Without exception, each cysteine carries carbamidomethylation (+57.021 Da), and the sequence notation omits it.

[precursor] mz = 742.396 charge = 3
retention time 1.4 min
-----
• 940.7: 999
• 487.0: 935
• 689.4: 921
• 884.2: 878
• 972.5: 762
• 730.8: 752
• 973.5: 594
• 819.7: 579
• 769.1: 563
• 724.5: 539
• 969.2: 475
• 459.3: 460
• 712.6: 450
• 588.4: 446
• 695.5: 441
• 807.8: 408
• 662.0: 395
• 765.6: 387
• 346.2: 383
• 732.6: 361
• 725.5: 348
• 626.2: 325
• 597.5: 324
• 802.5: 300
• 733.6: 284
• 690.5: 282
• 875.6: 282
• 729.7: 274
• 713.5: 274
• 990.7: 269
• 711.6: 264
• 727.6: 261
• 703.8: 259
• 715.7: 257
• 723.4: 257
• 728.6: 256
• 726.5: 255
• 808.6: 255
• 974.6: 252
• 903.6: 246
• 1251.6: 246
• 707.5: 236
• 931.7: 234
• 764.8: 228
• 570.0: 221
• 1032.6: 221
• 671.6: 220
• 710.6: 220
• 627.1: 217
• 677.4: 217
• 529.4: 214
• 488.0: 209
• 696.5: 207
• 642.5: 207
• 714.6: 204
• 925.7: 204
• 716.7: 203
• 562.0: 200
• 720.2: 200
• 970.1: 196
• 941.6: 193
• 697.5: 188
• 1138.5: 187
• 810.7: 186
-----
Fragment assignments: 346.2 = y3; 459.3 = y4; 588.4 = y5; 689.4 = y6; 802.5 = y7; 903.6 = y8; 1032.6 = y9; 529.4 = b5; 562.0 = b11^2; 597.5 = b12^2; 662.0 = b13^2; 712.6 = b14^2; 769.1 = b15^2; 819.7 = b16^2; 884.2 = b17^2; 940.7 = b18^2; 969.2 = b19^2; 990.7 = y19-18^2; 810.7 = b16-18^2; 931.7 = b18-18^2; 690.5 = y6 iso1
Proposed sequence: VKEGDPNIGVIAETLTELGNR - weak, 50%; alternatively VKEGDPNLGVIAETLTELGNR - weak, 50%
The I/L forms fit the peaks equally well.
Measured neutral mass: 2224.166 Da

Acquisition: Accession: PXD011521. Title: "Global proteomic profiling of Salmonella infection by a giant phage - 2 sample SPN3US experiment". Digested with trypsin. The instrument used was LTQ Orbitrap Velos. MS2 resolution: low (0.5 m/z tolerance).